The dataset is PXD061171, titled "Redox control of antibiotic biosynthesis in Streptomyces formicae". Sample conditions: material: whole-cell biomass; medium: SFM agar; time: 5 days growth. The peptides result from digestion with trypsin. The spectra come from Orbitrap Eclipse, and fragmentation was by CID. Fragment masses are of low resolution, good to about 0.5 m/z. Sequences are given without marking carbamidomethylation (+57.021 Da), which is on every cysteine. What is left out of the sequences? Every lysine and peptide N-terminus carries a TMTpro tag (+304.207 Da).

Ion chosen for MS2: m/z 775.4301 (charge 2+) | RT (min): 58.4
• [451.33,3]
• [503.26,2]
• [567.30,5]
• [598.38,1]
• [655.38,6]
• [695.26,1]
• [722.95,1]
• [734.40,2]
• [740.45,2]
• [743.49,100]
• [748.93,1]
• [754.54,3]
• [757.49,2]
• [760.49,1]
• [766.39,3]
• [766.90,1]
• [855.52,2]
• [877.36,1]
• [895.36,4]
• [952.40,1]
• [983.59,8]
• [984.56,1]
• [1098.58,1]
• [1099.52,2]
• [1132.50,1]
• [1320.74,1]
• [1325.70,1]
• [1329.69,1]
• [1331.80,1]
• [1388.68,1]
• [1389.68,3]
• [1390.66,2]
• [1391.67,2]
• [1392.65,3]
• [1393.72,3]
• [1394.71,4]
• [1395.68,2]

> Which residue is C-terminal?
Residue: lysine (K).

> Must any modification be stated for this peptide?
Reportable modification: yes; oxidation on M1.

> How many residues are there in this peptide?
Its length is 9 residues.

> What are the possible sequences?
M[+15.9949]DGATVGFK (0.99)

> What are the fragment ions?
451.33 [y1] | 567.30 [b2] | 598.38 [y2] | 655.38 [y3] | 754.54 [y4] | 766.39 [p-18(2+)] | 895.36 [b6] | 983.59 [y7] | 984.56 [y7 iso1] | 1099.52 [b8]

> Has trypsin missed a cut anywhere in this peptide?
The peptide contains none.

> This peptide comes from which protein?
Putative lipoprotein (KY5_5078, A0A291QF03), residues 303 to 311.